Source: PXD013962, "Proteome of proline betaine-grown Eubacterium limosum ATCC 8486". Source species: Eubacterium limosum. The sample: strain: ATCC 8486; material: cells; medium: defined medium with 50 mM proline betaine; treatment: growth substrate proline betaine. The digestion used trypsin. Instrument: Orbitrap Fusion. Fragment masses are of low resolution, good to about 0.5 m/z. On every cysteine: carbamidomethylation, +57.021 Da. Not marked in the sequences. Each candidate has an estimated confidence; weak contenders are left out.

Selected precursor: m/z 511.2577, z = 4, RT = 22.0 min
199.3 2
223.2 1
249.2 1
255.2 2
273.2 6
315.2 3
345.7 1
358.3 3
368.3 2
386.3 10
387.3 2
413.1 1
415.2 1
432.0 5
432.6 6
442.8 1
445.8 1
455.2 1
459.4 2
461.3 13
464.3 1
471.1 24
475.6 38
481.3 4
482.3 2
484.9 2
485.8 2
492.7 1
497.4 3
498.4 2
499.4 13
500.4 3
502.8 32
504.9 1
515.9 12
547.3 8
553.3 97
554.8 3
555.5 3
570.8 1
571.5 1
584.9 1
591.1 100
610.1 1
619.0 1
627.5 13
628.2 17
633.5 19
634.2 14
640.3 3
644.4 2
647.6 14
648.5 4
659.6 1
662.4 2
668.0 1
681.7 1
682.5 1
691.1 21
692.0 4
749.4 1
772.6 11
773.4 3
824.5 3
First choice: GSQLIYSGQSHGHVFEPAK [secure, 99%]
Calculated monoisotopic mass: 2041.0017 Da
Precursor error: -0.0 ppm
Share of listed intensity explained: 57%
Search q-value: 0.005
Fragment assignments:
199.3 2 ?
223.2 1 ?
249.2 1 ?
255.2 2 ?
273.2 6 b3
315.2 3 y3
345.7 1 ?
358.3 3 ?
368.3 2 ?
386.3 10 b4
387.3 2 b4 isotope
413.1 1 ?
415.2 1 ?
432.0 5 ?
432.6 6 ?
442.8 1 ?
445.8 1 ?
455.2 1 ?
459.4 2 ?
461.3 13 y13+++
464.3 1 ?
471.1 24 ?
475.6 38 ?
481.3 4 b5-H2O
482.3 2 ?
484.9 2 ?
485.8 2 ?
492.7 1 ?
497.4 3 ?
498.4 2 ?
499.4 13 b5
500.4 3 b5 isotope
502.8 32 ?
504.9 1 ?
515.9 12 ?
547.3 8 ?
553.3 97 y15+++
554.8 3 y10++
555.5 3 ?
570.8 1 ?
571.5 1 ?
584.9 1 ?
591.1 100 y16+++ or y5
610.1 1 ?
619.0 1 ?
627.5 13 ?
628.2 17 ?
633.5 19 y17+++
634.2 14 ?
640.3 3 ?
644.4 2 ?
647.6 14 y12++
648.5 4 ?
659.6 1 ?
662.4 2 ?
668.0 1 ?
681.7 1 ?
682.5 1 ?
691.1 21 y13++
692.0 4 ?
749.4 1 ?
772.6 11 y14++
773.4 3 ?
824.5 3 ?